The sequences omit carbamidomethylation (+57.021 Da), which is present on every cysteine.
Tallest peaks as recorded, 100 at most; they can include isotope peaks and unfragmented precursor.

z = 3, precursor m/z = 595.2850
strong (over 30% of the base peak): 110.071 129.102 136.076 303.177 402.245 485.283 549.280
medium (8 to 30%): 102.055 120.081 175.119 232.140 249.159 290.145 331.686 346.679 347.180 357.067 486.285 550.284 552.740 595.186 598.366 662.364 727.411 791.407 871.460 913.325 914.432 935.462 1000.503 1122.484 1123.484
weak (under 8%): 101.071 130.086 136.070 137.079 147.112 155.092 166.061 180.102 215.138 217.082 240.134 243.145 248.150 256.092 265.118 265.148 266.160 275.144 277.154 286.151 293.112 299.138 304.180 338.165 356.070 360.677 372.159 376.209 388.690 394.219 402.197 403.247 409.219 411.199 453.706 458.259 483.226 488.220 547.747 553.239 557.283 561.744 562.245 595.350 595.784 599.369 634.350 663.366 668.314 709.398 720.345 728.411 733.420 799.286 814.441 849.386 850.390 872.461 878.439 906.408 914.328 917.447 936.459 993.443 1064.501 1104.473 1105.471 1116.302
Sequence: HKQYYEGSEIM(ox)VAGR, 0.99
Modifications: oxidation on M11
Formula: C77H118N22O25S
Calculated monoisotopic mass: 1782.8359 Da
Explained intensity: 70%
Bonds covered: 13 of 14
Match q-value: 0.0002
Annotation: 175.12 y1, 232.14 y2, 303.18 y3, 402.25 y4, 549.28 y5, 275.14 y5++, 662.36 y6, 331.69 y6++, 791.41 y7, 878.44 y8, 935.46 y9, 1064.50 y10, 266.16 b2, 394.22 b3, 557.28 b4, 720.35 b5, 360.68 b5++, 849.39 b6, 906.41 b7, 453.71 b7++, 993.44 b8, 1122.48 b9, 561.74 b9++, 286.15 y3-NH3, 485.28 y5-CH4SO, 243.15 y5-CH4SO++, 598.37 y6-CH4SO, 727.41 y7-CH4SO, 814.44 y8-CH4SO, 871.46 y9-CH4SO, 917.45 y9-H2O, 1000.50 y10-CH4SO, 248.15 b2-H2O, 376.21 b3-H2O, 488.22 b8-H2O++, 1104.47 b9-H2O, 552.74 b9-H2O++, 217.08 int. SE, 265.12 int. YE-CO, 293.11 int. YE, 101.07 imm. Q, 102.06 imm. E, 110.07 imm. H, 136.08 imm. Y, 137.08 imm. Y iso1, 304.18 y3 iso1, 403.25 y4 iso1, 486.29 y5-CH4SO iso1, 550.28 y5 iso1, 553.24 b9-H2O++ iso1, 562.25 b9++ iso1, 599.37 y6-CH4SO iso1, 663.37 y6 iso1, 728.41 y7-CH4SO iso1, 850.39 b6 iso1, 872.46 y9-CH4SO iso1, 936.46 y9 iso1, 1123.48 b9 iso1

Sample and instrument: The peptides result from digestion with trypsin. Instrument = Q Exactive HF-X.